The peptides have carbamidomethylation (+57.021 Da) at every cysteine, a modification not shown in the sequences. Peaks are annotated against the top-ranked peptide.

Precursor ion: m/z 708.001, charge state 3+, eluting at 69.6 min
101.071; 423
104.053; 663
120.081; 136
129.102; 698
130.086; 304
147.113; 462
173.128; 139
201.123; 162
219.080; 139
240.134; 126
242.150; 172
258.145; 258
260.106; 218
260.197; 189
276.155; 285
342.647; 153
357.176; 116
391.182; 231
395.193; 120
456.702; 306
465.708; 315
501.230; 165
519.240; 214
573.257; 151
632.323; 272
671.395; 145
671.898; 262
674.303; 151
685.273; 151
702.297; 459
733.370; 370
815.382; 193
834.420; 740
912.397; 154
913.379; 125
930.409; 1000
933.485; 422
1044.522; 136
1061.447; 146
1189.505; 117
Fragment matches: y1 (147.113), y2 (276.155), y3 (391.182), y4 (519.240), y5 (632.323), y6 (733.370), y7 (834.420), y8 (933.485), b4 (573.257), b5 (702.297), b6 (815.382), b7 (930.409), b7^2+ (465.708), b8 (1061.447), b9 (1189.505), y1-18 (129.102), y1-17 (130.086), y2-18 (258.145), y4-18 (501.230), y9-17 (1044.522), b5-17 (685.273), b5-18^2+ (342.647), b7-18 (912.397), b7-17 (913.379), b7-18^2+ (456.702), a1 (101.071), a5 (674.303), int(VT-28) (173.128), int(VT) (201.123), int(LQ) (242.150), int(MQ) (260.106), int(LQD) (357.176), immonium M (104.053)
Top hit: QRCQELDMQVTTLQDEK (firm, 99%)
Molecular formula: C85H144N26O33S2; Bonds covered: 13 of 16; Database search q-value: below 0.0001; Order not shown by the fragments: Q1-Q4

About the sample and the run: The origin of the sample is Mus musculus. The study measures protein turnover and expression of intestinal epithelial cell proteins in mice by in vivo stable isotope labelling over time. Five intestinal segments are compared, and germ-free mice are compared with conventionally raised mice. The sample: fraction: SAX fraction pH 11. Peptides were generated by digestion with trypsin. Method used for fragmentation: HCD.